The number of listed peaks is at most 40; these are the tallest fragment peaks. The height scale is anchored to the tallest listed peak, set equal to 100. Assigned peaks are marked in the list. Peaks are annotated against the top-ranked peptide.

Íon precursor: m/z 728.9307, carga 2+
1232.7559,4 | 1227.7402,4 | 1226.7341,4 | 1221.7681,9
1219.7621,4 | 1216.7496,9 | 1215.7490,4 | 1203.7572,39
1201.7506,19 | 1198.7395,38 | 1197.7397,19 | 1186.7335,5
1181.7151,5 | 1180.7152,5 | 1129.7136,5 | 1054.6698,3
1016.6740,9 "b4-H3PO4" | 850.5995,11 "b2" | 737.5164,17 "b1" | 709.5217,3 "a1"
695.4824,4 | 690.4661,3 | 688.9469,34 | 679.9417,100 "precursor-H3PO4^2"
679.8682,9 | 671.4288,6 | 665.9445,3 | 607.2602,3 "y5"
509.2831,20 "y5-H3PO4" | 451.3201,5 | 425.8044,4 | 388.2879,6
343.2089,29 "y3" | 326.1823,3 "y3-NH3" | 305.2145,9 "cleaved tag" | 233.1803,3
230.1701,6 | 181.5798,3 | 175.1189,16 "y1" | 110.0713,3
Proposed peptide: (tmtpro)-K(tmtpro)LPS(ph)PAR
P(correct): 95%
Chemical formula: C50[13C]14H112N13[15N]4O18P
Monoisotopic mass: 1455.8460 Da
Precursor error: +0.6 ppm
Matched intensity: 46%
Cleavages seen: 4 of 6
Precursor neutral mass: 1455.847 Da

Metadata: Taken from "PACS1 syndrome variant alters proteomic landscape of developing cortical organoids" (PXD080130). Material from Homo sapiens was analysed. Sample details: material: cortical organoids. The digestion used trypsin. How were the spectra acquired? On Orbitrap Fusion Lumos, using HCD.